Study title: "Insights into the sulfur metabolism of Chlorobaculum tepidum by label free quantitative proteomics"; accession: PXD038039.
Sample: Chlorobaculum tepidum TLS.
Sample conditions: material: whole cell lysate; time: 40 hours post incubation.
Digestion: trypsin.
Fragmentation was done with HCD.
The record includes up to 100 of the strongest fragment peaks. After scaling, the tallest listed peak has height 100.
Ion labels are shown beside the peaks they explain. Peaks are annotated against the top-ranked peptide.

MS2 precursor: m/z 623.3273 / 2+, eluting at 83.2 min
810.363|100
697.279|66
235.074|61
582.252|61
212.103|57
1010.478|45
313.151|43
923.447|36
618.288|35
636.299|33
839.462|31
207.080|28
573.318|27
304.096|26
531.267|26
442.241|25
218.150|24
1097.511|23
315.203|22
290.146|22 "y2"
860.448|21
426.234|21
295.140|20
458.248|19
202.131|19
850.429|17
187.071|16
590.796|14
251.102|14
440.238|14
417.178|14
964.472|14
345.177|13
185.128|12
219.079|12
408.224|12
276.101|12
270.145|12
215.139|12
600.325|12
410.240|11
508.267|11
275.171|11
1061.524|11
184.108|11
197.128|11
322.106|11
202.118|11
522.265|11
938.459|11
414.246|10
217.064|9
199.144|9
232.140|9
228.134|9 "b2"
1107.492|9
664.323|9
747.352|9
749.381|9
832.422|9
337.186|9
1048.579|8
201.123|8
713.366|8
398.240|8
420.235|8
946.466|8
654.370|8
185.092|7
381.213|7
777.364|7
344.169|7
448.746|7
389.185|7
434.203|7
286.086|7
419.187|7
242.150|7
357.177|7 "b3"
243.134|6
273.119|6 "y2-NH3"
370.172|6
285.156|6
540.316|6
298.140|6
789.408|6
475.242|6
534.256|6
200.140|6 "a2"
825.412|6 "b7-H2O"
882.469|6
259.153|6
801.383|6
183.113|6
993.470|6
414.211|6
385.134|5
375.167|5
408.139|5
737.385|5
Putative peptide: INEEPLFLDR - moderate
Measured neutral mass: 1244.640 Da
Likely interfering peptide: M[+15.9949]SSILDYEDR [z=2] - b2 235.074, b3 322.106, y3 419.187, y4 582.252, y5 697.279, y6 810.363, y7 923.447, y8 1010.478, y9 1097.511